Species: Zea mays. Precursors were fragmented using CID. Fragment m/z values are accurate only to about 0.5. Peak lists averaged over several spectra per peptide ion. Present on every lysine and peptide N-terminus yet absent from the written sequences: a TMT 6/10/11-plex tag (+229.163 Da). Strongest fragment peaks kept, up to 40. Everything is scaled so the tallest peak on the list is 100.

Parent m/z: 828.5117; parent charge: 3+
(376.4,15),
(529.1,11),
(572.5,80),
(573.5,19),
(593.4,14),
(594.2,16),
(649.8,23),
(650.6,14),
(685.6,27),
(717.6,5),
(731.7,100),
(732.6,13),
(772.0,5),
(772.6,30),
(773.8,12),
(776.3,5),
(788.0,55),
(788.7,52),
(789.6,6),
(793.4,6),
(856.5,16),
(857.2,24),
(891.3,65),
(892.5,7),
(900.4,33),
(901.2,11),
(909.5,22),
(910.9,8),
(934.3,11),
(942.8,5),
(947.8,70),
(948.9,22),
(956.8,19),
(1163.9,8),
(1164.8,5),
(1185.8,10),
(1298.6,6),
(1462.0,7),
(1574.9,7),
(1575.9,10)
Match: INKIEEIYLHSLPVK
Confidence in the match: very high
PTMs: only the fixed ones | Molecular formula: C108[13C]12H198N23[15N]3O29 | Theoretical neutral mass: 2482.5132 Da | Bond coverage: 7 of 14
Fragment matches: 731.7 is b8++ | 572.5 is y3 | 947.8 is b12-H2O++ | 891.3 is b11-H2O++ | 788.0 is b9++ | 900.4 is b11++ | 772.6 is y5 | 685.6 is y4 | 649.8 is y9++ or b7++ | 573.5 is y3 isotope | 956.8 is b12++ | 856.5 is b10++ | 376.4 is y1 | 593.4 is y8++ or b6++ | 773.8 is y5 isotope | 529.1 is b5++ | 1185.8 is y8 or b6 | 1574.9 is b9 | 1462.0 is b8